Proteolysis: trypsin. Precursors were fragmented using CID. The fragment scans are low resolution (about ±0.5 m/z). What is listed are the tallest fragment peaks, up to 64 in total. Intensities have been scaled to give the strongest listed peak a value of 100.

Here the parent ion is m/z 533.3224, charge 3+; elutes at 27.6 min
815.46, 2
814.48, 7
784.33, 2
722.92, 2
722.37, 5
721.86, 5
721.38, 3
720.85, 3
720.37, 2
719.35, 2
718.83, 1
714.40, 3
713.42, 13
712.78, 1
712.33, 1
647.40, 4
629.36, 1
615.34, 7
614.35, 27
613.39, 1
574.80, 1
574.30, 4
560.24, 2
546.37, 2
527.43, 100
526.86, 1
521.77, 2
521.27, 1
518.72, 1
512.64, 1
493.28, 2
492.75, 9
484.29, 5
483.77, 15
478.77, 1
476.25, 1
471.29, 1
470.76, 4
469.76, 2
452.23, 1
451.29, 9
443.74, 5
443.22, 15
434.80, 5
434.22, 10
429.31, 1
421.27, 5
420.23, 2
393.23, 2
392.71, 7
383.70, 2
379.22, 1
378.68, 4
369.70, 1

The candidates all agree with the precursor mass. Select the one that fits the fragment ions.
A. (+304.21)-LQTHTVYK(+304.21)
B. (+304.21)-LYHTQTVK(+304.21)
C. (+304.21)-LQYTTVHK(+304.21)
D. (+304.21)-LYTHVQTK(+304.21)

It is A, (+304.21)-LQTHTVYK(+304.21). Tally of matched b and y ions: 13 for A, 3 for B, 4 for C and 2 for D.

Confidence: high, 99%
Matched peaks:
y(1) 451.29
y(2) 614.35
y(3) 713.42
y(4) 814.48
b(3) 647.40
b(4)^2 392.71
b(5)^2 443.22
b(6)^2 492.75
b(7)^2 574.30
b(6)-H2O^2 483.77
b(5)-H2O^2 or y(1)-NH3 434.22
y(1) 13C 452.23
y(2) 13C 615.34
y(3) 13C 714.40
y(4) 13C 815.46